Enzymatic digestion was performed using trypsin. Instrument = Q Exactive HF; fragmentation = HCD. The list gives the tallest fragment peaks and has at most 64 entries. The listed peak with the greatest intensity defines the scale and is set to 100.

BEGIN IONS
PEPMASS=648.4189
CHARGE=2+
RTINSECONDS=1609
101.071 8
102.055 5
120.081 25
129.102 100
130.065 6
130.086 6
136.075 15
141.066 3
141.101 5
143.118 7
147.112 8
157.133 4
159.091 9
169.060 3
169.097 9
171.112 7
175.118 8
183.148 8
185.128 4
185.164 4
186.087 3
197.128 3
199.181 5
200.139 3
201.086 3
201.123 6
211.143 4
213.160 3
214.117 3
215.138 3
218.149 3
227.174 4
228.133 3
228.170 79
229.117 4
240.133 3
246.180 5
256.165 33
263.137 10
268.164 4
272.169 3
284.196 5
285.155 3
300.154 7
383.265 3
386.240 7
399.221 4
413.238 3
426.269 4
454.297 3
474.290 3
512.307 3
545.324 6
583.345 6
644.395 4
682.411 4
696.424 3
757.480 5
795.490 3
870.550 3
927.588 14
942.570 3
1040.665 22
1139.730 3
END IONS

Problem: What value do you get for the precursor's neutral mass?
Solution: Neutral mass: 1294.823 Da; formula: (m/z − 1.00728) × 2.

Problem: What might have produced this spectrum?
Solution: (+57.02)-VVLGLIVAEVVK
P(correct): 85%

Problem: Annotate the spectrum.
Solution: 129.102: a1; 228.170: a2; 256.165: b2; 1040.665: y10; 927.588: y9; 147.112: y1; 143.118: internal LG-CO; 300.154: internal VAE; 171.112: internal LG; 130.086: y1-NH3; 201.123: internal EV-CO; 545.324: y5; 284.196: internal LGL; 757.480: y7; 102.055: immonium E; 246.180: y2; 199.181: internal LI-CO; 229.117: internal EV; 185.164: internal VL-CO; 426.269: b4; 227.174: internal LI; 644.395: y6; 399.221: internal VAEV; 383.265: internal VLGL; 474.290: y4; 1139.730: y11; 201.086: internal AE; 413.238: internal IVAE; 213.160: internal VL

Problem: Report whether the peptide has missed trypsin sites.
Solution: No missed cleavages.